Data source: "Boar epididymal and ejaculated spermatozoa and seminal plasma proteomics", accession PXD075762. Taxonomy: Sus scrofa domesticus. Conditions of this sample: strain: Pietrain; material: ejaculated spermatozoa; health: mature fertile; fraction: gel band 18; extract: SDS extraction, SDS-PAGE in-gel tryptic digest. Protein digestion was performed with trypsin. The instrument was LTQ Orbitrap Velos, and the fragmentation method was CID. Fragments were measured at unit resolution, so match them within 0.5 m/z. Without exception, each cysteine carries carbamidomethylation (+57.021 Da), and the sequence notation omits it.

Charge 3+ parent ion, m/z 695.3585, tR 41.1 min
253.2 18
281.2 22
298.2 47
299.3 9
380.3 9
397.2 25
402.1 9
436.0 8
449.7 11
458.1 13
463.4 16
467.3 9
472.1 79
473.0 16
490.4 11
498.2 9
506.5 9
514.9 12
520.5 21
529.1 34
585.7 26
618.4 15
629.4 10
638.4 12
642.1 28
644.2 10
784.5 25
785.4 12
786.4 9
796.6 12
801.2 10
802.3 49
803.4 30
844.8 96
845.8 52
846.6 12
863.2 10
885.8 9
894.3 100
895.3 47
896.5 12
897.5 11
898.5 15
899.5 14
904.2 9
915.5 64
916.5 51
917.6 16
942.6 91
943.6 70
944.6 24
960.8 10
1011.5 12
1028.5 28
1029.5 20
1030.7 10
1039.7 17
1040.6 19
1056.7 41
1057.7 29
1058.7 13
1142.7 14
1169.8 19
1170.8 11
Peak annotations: y4 (490.4), y5 (618.4), y8 (942.6), y8(2+) (472.1), y9 (1056.7), y9(2+) (529.1), y10 (1169.8), y10(2+) (585.7), y14(2+) (801.2), y15(2+) (844.8), y16(2+) (894.3), b2 (298.2), b3 (397.2), b7 (802.3), b8 (915.5), b9 (1028.5), b9(2+) (514.9), b10 (1142.7), y9-NH3 (1039.7), b16-H2O(2+) (904.2), y11(2+) or y17(3+) (642.1), b7 isotope (803.4), y8 isotope (943.6), b9 isotope (1029.5), y9 isotope (1057.7), y10 isotope (1170.8)
Putative peptide: CHVSCSALLNPNLKETIK
Posterior probability: 99%
Mods: only the fixed ones; Monoisotopic mass: 2083.0554 Da; Precursor error: -0.8 ppm; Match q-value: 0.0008; Protein match: Lysozyme like 4 (LYZL4, A0A8D1GZ77)